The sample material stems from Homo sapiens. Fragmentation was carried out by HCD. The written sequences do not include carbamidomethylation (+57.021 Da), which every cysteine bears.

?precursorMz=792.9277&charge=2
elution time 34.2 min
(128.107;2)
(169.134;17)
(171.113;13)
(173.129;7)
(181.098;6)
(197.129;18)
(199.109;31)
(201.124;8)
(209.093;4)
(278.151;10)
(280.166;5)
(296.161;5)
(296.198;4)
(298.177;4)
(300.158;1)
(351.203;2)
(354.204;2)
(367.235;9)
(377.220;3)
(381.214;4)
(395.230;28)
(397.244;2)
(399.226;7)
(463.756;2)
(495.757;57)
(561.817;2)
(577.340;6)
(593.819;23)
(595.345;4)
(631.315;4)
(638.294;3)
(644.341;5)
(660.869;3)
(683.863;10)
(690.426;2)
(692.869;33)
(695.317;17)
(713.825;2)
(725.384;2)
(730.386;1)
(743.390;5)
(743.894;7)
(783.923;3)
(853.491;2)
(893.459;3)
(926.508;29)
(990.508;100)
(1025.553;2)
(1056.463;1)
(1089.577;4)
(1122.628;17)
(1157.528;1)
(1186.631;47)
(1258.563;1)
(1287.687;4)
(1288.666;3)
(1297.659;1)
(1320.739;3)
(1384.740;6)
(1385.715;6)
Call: VTPTPVPVVGSQM[Oxidation]TR, probability 99%
Molecular formula: C68H117N19O22S; Precursor mass error: +4.2 ppm; Share of listed intensity explained: 92%; Cleavages seen: 9 of 14; Species: Homo sapiens; Observed mass: 1583.841 Da
Annotation:
PV-CO internal	169.134
TP-CO internal	171.113
a2	173.129
TP-H2O internal	181.098
PV internal	197.129
TP internal	199.109
b2	201.124
PTP-H2O internal	278.151
b3-H2O	280.166
PTP internal	296.161
VPV internal	296.198
b3	298.177
TPT internal	300.158
b4-H2O	381.214
PTPV internal	395.230
b4	399.226
y9-CH4SO++	463.756
y9++	495.757
y11-CH4SO++	561.817
b6-H2O	577.340
y11++	593.819
b6	595.345
y6-CH4SO	631.315
y5	638.294
y12++	644.341
y13-CH4SO++	660.869
y13-H2O++	683.863
y13++	692.869
y6	695.317
y7-CH4SO	730.386
y14++	743.390
y14++ M+1	743.894
precursor-H2O++	783.923
y8	893.459
y9-CH4SO	926.508
y9	990.508
y10	1089.577
y11-CH4SO	1122.628
y11	1186.631
y12	1287.687
y13-CH4SO	1320.739
y13	1384.740